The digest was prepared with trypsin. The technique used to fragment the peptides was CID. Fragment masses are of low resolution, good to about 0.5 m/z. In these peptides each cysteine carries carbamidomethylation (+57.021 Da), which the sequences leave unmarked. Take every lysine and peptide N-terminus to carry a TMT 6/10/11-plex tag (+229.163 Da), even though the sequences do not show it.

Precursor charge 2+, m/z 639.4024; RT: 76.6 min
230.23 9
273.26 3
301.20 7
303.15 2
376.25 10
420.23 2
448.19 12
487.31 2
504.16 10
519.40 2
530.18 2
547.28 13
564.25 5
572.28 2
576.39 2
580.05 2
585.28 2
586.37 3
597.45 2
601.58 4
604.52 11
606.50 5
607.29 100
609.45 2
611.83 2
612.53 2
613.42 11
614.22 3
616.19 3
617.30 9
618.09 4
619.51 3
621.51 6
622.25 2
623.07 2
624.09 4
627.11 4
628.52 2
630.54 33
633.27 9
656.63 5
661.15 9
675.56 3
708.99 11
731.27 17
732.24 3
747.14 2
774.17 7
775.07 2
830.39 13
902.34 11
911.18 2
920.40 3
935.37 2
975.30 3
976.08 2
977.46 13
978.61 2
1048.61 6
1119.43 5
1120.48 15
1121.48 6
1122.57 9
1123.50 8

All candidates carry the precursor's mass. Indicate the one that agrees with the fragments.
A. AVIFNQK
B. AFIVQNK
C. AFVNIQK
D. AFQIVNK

C
Ion matches (b and y): 7 for A, 7 for B, 12 for C and 7 for D.

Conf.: 99%
Matched peaks:
630.54,parent-H2O 2+
731.27,y4
977.46,y6
830.39,y5
547.28,b3
448.19,b2
902.34,b6
504.16,y2
376.25,y1
633.27,a4
661.15,b4
617.30,y3
774.17,b5
301.20,b1
273.26,a1
732.24,y4 M+1
775.07,b5 M+1
487.31,y2-NH3
978.61,y6 M+1
519.40,a3